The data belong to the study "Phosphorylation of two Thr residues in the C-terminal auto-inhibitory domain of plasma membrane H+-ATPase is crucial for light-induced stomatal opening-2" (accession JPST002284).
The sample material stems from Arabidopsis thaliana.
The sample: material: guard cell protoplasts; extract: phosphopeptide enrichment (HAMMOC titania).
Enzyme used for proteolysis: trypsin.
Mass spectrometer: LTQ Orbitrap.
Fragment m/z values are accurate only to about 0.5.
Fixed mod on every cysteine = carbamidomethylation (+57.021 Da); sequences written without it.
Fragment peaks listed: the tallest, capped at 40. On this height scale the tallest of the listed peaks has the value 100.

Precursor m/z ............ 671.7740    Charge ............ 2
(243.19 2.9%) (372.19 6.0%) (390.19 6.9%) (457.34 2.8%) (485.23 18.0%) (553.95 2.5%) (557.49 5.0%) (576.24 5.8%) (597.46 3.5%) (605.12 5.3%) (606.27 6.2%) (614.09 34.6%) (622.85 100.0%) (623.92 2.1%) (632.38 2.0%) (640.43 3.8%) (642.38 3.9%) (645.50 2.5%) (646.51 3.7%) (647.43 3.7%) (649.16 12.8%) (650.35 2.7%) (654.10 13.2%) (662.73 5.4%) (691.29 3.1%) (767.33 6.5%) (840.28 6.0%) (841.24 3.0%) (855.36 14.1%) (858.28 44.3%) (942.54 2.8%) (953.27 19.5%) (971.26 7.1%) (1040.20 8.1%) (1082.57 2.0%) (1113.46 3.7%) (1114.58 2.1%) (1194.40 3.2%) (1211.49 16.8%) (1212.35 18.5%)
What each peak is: 390.19 y4 | 576.24 y6 +GE | 691.29 y7 +D | 858.28 y8 +S(ph) | 971.26 y9 +I | 243.19 b2 +LE | 485.23 b4 +EI | 767.33 b6 +S(ph)D | 953.27 b8 +GE | 1040.20 b9 +S | 1211.49 b11 +GN | 840.28 y8-H2O | 1212.35 y11-NH3 | 855.36 b8-H3PO4 | 942.54 b9-H3PO4 | 1113.46 b11-H3PO4 | 1194.40 b11-NH3 | 457.34 a4 | 622.85 p-H3PO4(2+) | 662.73 p-H2O(2+) | 1114.58 b11-H3PO4 isotope
Match: LEEIS(ph)DGESGNI
Confidence: 99%
Mass error: -0.2 ppm | Share of listed intensity explained: 72% | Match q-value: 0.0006 | Residues whose order the peaks leave open: L1-E2, G7-E8, G10-N11